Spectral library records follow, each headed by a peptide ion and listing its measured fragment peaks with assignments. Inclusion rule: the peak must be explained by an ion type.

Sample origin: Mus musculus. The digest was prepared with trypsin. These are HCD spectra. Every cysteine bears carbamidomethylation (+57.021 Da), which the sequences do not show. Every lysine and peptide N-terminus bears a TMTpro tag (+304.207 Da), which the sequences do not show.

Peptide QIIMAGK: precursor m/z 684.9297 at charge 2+
(305.2143,27) <intact tag>
(405.2777,12) <a1>
(433.2729,97) <b1>
(451.3196,26) <y1>
(508.3416,50) <y2>
(518.3629,17) <a2>
(546.3573,78) <b2>
(579.3782,57) <y3>
(631.4434,9) <a3>
(659.4406,87) <b3>
(675.9268,4) <prec-H2O^2>
(676.4161,9) <prec-NH3^2>
(710.4188,100) <y4>
(762.4895,5) <a4>
(790.4814,60) <b4>
(823.5030,66) <y5>
(861.5185,47) <b5>
(918.5402,14) <b6>
(936.5889,52) <y6>
Estimated probability: 99%

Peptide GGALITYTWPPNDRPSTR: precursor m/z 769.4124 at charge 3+
(136.0756,31) <Y immonium>
(159.0916,46) <W immonium>
(175.1189,28) <y1>
(308.6798,100) <y5^2>
(424.1825,10) <int PPND>
(460.2514,36) <y4>
(490.2954,19) <b3>
(511.7543,22) <y9-NH3^2>
(520.2676,36) <y9^2>
(599.3245,10) <y5-NH3>
(603.3792,49) <b4>
(613.3079,7) <y10^2>
(616.3521,32) <y5>
(716.4630,40) <b5>
(763.4084,7) <prec-H2O^3>
(763.7416,22) <prec-NH3^3>
(795.8880,6) <y13^2>
(799.4994,17) <b6-H2O>
(817.5109,23) <b6>
(923.9952,8) <b14^2>
(925.4473,16) <y8-NH3>
(942.4753,9) <y8>
(962.5648,7) <b7-H2O>
(980.5740,9) <b7>
(1021.5134,5) <y9-H2O>
(1022.5000,51) <y9-NH3>
(1039.5291,43) <y9>
(1063.6112,20) <b8-H2O>
(1066.5496,10) <b17^2>
(1067.0496,15) <b17^2 M+1>
(1081.6227,25) <b8>
(1208.5804,8) <y10-NH3>
(1249.6949,9) <b9-H2O>
(1309.6289,6) <y11-NH3>
(1472.6943,5) <y12-NH3>
(1573.7396,6) <y13-NH3>
(1690.8735,10) <b13>
Estimated probability: 99%

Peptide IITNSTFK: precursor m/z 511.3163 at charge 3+
(120.0807,56) <F immonium>
(184.0715,7) <int NS-H2O>
(198.0871,4) <int TN-H2O>
(202.0822,2) <int NS>
(216.0978,7) <int TN>
(299.6980,8) <y2^2>
(305.2143,7) <intact tag>
(390.3034,6) <a1>
(418.2983,43) <b1>
(451.3199,100) <y1>
(531.3825,50) <b2>
(598.3880,81) <y2>
(614.4191,14) <b3-H2O>
(632.4298,32) <b3>
(699.4355,15) <y3>
(746.4726,23) <b4>
(786.4680,6) <y4>
(815.4933,21) <b5-H2O>
(833.5042,8) <b5>
(916.5428,9) <b6-H2O>
(917.5334,4) <b6-NH3>
(934.5506,6) <b6>
Estimated probability: 99%